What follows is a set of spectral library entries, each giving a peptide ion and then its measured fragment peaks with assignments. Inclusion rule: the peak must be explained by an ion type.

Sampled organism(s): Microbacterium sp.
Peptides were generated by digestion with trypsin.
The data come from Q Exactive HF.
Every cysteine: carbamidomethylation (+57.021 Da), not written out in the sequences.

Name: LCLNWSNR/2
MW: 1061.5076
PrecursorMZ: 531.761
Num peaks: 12
86.097 100 imm. L/I
112.088 3 imm. R-NH3
133.043 4 imm. C(cam)
158.092 3 y(1)-NH3
175.119 13 y(1)
246.127 12 a(2)
274.122 22 b(2)
376.192 5 y(3)
562.274 5 y(4)
676.312 18 y(5)
789.400 27 y(6)
949.430 5 y(7)
Est. probability: 99%

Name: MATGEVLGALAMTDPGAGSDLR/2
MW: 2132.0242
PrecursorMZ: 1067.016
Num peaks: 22
175.119 10 y(1)
203.085 3 b(2)
286.140 4 internal GEV
288.121 4 internal TGE
288.203 35 y(2)
472.190 3 b(5)-H2O
490.197 4 b(5)
571.258 4 b(6)-H2O
589.269 5 b(6)
702.344 4 b(7)
755.369 3 y(8)-NH3
759.371 3 b(8)
772.396 100 y(8)
812.405 4 b(9)-H2O
830.412 10 b(9)
988.462 8 y(10)
1119.509 22 y(11)
1190.552 27 y(12)
1303.640 19 y(13)
1374.668 11 y(14)
1431.689 40 y(15)
1544.769 23 y(16)
Est. probability: 99%

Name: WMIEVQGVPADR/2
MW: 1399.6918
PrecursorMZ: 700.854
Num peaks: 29
104.053 5 imm. M
158.094 3 y(1)-NH3
159.092 66 imm. W
175.119 79 y(1)
215.139 9 internal IE-CO
217.137 12 internal MI-CO
228.135 5 internal VQ
243.135 32 internal IE
245.133 5 internal MI
285.155 4 internal VQG
290.132 96 a(2)
318.128 86 b(2)
342.203 12 internal IEV
374.173 10 internal MIE
431.209 15 b(3)
441.205 18 y(4)-NH3
458.236 100 y(4)
473.243 5 internal MIEV
557.305 10 y(5)
560.257 12 b(4)
614.325 71 y(6)
724.376 5 y(7)-H2O
725.358 19 y(7)-NH3
742.385 73 y(7)
841.452 68 y(8)
952.481 11 y(9)-H2O
970.496 89 y(9)
1083.581 94 y(10)
1214.622 22 y(11)
Est. probability: 99%